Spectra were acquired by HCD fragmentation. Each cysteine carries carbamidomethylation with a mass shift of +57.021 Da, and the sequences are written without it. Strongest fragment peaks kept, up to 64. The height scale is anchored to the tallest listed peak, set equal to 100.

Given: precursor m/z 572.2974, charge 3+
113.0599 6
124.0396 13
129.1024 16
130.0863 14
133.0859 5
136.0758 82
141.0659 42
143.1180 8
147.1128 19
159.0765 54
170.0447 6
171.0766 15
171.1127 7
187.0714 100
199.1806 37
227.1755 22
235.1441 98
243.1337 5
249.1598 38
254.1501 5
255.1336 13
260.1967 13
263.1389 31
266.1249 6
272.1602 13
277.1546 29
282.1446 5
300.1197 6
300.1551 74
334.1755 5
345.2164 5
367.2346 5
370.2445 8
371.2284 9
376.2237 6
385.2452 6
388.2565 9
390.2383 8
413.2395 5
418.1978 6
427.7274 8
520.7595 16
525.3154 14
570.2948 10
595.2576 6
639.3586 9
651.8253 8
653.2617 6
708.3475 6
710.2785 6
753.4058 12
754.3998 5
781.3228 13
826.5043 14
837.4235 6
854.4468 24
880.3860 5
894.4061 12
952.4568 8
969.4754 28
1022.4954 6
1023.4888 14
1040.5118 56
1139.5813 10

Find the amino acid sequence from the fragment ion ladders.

Precursor m/z 572.2974 at 3+ works out to 1713.870 Da neutral mass.

y ladder from the C-terminus, baseline water + proton = 19.018:
y1 147.1128: +128.0950 = K
y2 260.1967: +113.0839 = L/I
y3 388.2565: +128.0598 = Q
y4 525.3154: +137.0589 = H
y5 639.3586: +114.0432 = N
y6 753.4058: +114.0472 = N
y7 854.4468: +101.0410 = T
y8 969.4754: +115.0286 = D
y9 1040.5118: +71.0364 = A
y10 1139.5813: +99.0695 = V
From: last y ion; to: whole peptide (MH+); difference: 575.30 = an open gap

b ladder from the N-terminus, baseline proton = 1.007:
b ion 187.0714: +186.0641 = a gap consistent with W, or A + D, or E + G
b ion 300.1551: +113.0837 = L/I
b ion 413.2395: +113.0844 = L/I

The complement of y 1139.5813 lies 163.06 from b 413.2395: Y

Combined: <186.0641>LLYVADTNNHQLK. These steps give only the mass of each gap. Mass does not tell L from I, so L stands for either.

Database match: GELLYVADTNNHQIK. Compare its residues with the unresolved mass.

Gap 186.0641 -> GE (186.064)
Whole peptide: calculated 1713.869 Da, measured 1713.870.

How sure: 99%
Marked peaks: 147.1128 [y1 +K], 260.1967 [y2 +I], 388.2565 [y3 +Q], 525.3154 [y4 +H], 639.3586 [y5 +N], 753.4058 [y6 +N], 854.4468 [y7 +T], 427.7274 [y7 2+], 969.4754 [y8 +D], 1040.5118 [y9 +A], 520.7595 [y9 2+], 1139.5813 [y10 +V], 570.2948 [y10 2+], 651.8253 [y11 2+ +Y], 187.0714 [b2 +GE], 300.1551 [b3 +L], 413.2395 [b4 +L], 129.1024 [y1-H2O], 130.0863 [y1-NH3], 370.2445 [y3-H2O], 371.2284 [y3-NH3], 837.4235 [y7-NH3], 952.4568 [y8-NH3], 1022.4954 [y9-H2O], 1023.4888 [y9-NH3], 282.1446 [b3-H2O], 159.0765 [a2], 272.1602 [a3], 385.2452 [a4], 143.1180 [internal VA-CO], 171.1127 [internal VA], 199.1806 [internal LL-CO], 227.1755 [internal LL], 235.1441 [internal YV-CO], 243.1337 [internal EL], 249.1598 [internal LY-CO], 263.1389 [internal YV], 266.1249 [internal HQ], 277.1546 [internal LY], 334.1755 [internal YVA], 376.2237 [internal LYV], 390.2383 [internal LLY], 136.0758 [immonium Y]